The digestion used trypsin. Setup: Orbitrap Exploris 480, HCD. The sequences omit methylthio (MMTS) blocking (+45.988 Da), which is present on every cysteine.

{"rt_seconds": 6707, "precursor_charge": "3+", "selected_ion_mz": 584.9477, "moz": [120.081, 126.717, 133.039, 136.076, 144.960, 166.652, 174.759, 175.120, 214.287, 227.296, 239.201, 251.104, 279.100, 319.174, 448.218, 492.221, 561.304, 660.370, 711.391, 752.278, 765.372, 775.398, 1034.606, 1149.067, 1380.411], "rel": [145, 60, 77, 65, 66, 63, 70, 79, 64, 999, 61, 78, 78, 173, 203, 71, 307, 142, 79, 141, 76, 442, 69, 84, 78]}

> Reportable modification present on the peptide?
No modification to report.

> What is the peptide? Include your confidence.
1. YDATADDLIDVIEGSR (prob. 99%)

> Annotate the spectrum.
175.12  y1 +R
319.17  y3 +GS
448.22  y4 +E
561.30  y5 +I
660.37  y6 +V
775.40  y7 +D
279.10  b2 +YD
752.28  b7
251.10  a2
136.08  Y immonium

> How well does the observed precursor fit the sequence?
m/z (calc) = 584.9477; error = -0.1 ppm.